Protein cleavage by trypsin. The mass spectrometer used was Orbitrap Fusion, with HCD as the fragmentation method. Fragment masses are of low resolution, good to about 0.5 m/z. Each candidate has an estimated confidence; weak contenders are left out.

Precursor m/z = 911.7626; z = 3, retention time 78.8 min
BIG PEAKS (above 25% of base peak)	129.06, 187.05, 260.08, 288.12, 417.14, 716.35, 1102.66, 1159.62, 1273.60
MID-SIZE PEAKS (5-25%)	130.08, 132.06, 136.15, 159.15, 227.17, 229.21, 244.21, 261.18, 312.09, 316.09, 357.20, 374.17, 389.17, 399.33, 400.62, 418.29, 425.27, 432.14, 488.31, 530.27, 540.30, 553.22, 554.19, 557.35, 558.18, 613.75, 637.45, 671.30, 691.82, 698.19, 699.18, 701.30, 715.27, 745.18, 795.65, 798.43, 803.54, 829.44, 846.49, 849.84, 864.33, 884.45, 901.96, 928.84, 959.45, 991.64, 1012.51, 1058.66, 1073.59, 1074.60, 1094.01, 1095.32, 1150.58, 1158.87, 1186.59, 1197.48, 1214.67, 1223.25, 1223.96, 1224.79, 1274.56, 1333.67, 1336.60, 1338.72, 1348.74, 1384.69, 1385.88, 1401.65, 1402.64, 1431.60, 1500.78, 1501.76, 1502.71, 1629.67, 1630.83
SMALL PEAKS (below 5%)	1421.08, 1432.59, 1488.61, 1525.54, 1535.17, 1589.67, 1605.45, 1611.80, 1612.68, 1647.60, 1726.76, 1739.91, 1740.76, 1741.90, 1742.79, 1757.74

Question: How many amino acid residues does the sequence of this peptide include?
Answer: The peptide is 22 residues long.

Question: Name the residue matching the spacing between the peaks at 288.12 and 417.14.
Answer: gap=129.02; residue=glutamate (E); residue mass=129.04

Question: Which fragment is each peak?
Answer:
| m/z | ion |
|---|---|
| 129.06 | y1-H2O |
| 136.15 | immonium Y |
| 159.15 | immonium W |
| 260.08 | a2 |
| 288.12 | b2 |
| 389.17 | a3 |
| 417.14 | b3 |
| 418.29 | b3 13C |
| 425.27 | y3 |
| 530.27 | b4 |
| 553.22 | y4 |
| 554.19 | y4 13C |
| 637.45 | y10 2+ |
| 701.30 | y11 2+ |
| 716.35 | y5 |
| 829.44 | y6 |
| 959.45 | b8-NH3 |
| 1073.59 | y8 |
| 1074.60 | y8 13C |
| 1102.66 | y18 2+ |
| 1186.59 | y9 |
| 1214.67 | y20-H2O 2+ |
| 1223.96 | y20 2+ |
| 1273.60 | y10 |
| 1274.56 | y10 13C |
| 1384.69 | y11-NH3 |
| 1385.88 | y11-NH3 13C |
| 1401.65 | y11 |
| 1402.64 | y11 13C |
| 1500.78 | y12 |
| 1501.76 | y12 13C |
| 1611.80 | y13-H2O |
| 1612.68 | y13-H2O 13C |
| 1629.67 | y13 |
| 1630.83 | y13 13C |
| 1739.91 | y14-H2O |
| 1740.76 | y14-NH3 |
| 1741.90 | y14-NH3 13C |

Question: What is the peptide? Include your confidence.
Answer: TWELSNNMQEVQSIDEIYKYDK (99%)

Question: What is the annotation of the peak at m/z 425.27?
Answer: The peak at m/z 425.27 is assigned to y3, which represents the last 3 residues (YDK), charge 1+.

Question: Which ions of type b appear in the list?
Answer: b2, b3 and b4.

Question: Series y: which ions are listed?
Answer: y3, y4, y5, y6, y8, y9, y10, y11, y12, y13, y18 and y20.